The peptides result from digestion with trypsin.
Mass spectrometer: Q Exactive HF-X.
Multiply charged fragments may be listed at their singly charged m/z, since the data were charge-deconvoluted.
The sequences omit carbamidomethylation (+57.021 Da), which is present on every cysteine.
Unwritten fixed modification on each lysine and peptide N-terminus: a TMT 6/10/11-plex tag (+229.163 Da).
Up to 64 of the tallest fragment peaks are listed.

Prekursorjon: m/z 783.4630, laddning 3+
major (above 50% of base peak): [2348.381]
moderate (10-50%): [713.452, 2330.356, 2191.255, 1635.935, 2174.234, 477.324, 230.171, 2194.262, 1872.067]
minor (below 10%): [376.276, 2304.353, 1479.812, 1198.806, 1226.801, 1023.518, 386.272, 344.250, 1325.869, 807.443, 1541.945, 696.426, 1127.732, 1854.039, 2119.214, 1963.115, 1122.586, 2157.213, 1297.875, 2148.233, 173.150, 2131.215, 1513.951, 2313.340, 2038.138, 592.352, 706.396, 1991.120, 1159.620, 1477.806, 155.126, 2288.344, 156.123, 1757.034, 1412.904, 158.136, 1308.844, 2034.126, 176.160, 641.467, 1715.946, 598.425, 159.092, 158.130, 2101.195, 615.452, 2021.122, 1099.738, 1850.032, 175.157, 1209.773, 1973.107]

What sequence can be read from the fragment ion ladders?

The precursor appears at m/z 783.4630 with charge 3+; its neutral mass is 2347.367 Da.

Starting from water plus a proton (19.018), the y series reads from the C-terminus:
y1 376.276: +357.258 = K(+229.16)
y2 477.324: +101.048 = T
y3 592.352: +115.028 = D
y4 706.396: +114.044 = N
y5 807.443: +101.047 = T
y7 1023.518: +216.075 = tentatively D + T, or E + S, order unknown
y8 1122.586: +99.068 = V
y(n) 1635.935: +513.349 = tentatively K(+229.16) + R, order unknown
y(n) 1850.032: +214.097 = tentatively D + V, order unknown
y(n) 1963.115: +113.083 = L/I
Difference between MH+ and the last y ion: 385.26 = R with the terminal +229.16

The b ions, taken from the N-terminus, build up from a proton (1.007):
b1 386.272: +385.265 = R with the terminal +229.16
b3 598.425: +212.153 = tentatively L/I + V, order unknown
b4 713.452: +115.027 = D
b6 1127.732: +414.280 = tentatively G + K(+229.16), order unknown
b7 1226.801: +99.069 = V
b8 1325.869: +99.068 = V
b9 1412.904: +87.035 = S
b10 1541.945: +129.041 = E
b12 1757.034: +215.089 = tentatively N + T, or Q + S, order unknown
b13 1872.067: +115.033 = D
b14 1973.107: +101.040 = T
Delta (MH+ - H2O - last b): 357.26 = K(+229.16)

b 598.425 plus y 1850.032 differs from the neutral mass plus two protons by 99.08 = V

Reading, N- to C-terminus: RLVD[414.280]VVSETNDTK (unresolved stretches are given as masses). Read L as L or I.

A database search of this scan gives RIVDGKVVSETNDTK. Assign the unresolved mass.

414.280: GK(+229.16), 414.279 by calculation
Its calculated mass is 2347.368 Da, and the precursor gives 2347.367.

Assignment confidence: near certain, 99%
Peak identities:
| m/z | ion |
|---|---|
| 230.171 | intact tag |
| 376.276 | y1 |
| 386.272 | b1 |
| 477.324 | y2 |
| 592.352 | y3 |
| 598.425 | b3 |
| 696.426 | b4-NH3 |
| 706.396 | y4 |
| 713.452 | b4 |
| 807.443 | y5 |
| 1023.518 | y7 |
| 1099.738 | a6 |
| 1122.586 | y8 |
| 1127.732 | b6 |
| 1198.806 | a7 |
| 1209.773 | b7-NH3 |
| 1226.801 | b7 |
| 1297.875 | a8 |
| 1308.844 | b8-NH3 |
| 1325.869 | b8 |
| 1412.904 | b9 |
| 1513.951 | a10 |
| 1541.945 | b10 |
| 1635.935 | y11 |
| 1757.034 | b12 |
| 1850.032 | y13 |
| 1854.039 | b13-H2O |
| 1872.067 | b13 |
| 1963.115 | y14 |
| 1973.107 | b14 |
| 2348.381 | p |